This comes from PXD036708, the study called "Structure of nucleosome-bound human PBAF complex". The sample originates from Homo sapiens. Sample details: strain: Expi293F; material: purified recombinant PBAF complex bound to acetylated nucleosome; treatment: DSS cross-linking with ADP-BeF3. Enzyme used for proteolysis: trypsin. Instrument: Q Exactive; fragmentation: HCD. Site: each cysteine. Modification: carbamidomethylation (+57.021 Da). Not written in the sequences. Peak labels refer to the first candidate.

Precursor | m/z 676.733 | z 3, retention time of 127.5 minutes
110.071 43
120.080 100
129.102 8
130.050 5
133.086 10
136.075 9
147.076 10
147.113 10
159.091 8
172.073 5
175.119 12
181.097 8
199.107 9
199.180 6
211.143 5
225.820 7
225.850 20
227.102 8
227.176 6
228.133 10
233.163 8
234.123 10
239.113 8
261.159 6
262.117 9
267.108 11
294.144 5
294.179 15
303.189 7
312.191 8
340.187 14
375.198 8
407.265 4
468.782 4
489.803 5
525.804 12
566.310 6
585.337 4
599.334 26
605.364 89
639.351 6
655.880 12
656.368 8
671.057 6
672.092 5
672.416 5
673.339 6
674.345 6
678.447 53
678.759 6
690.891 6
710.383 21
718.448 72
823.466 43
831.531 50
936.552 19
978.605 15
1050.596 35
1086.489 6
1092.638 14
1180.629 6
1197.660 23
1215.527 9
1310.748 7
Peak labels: 120.080 -> imm(F), 129.102 -> y1-H2O, 147.113 -> y1, 159.091 -> imm(W), 181.097 -> int(PT-H2O), 199.107 -> int(PT), 199.180 -> int(LL-CO), 211.143 -> b2, 227.102 -> int(PE), 227.176 -> int(LL), 228.133 -> int(LN), 233.163 -> int(FL-CO), 234.123 -> int(NF-CO), 261.159 -> int(FL), 262.117 -> int(NF), 294.179 -> y2, 303.189 -> y5++, 312.191 -> a3, 340.187 -> b3, 375.198 -> int(LNF), 407.265 -> y3, 489.803 -> y8++, 605.364 -> y5, 639.351 -> b5, 671.057 -> precursor-NH3+++, 710.383 -> b6, 718.448 -> y6, 823.466 -> b7, 831.531 -> y7, 936.552 -> b8, 978.605 -> y8, 1050.596 -> b9, 1092.638 -> y9, 1180.629 -> b10-NH3, 1197.660 -> b10, 1310.748 -> b11
Candidate: LPELWALLNFLLPTIFK
Posterior probability: 0.99
Next best: none found
Mods: none | Calculated monoisotopic mass: 2027.1860 Da | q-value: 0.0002 | Measured neutral mass: 2027.177 Da